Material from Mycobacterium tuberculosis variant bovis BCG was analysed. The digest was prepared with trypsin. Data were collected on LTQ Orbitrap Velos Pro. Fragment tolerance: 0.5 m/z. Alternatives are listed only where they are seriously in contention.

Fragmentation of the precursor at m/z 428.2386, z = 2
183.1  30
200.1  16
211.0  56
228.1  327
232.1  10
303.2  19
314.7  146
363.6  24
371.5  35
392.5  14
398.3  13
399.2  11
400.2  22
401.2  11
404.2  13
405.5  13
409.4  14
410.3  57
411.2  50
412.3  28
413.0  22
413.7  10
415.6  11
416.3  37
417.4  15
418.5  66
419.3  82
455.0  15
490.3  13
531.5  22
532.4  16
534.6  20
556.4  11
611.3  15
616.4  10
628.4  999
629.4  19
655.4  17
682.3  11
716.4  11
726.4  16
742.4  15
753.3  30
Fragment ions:
m/z 416.3: y4
m/z 628.4: y6
m/z 314.7: y6++
m/z 228.1: b2
m/z 211.0: b2-NH3
m/z 419.3: precursor-H2O++
m/z 629.4: y6 M+1
Putative IDs:
1. INPDLAGR (99%)
Modifications: none
Molecular formula: C36H62N12O12
Mass error: +1.9 ppm
Backbone bonds with an ion: 2 of 7
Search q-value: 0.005
Measured neutral mass: 854.463 Da
Residues the ladder does not order: I1-N2, P3-D4, L5-R8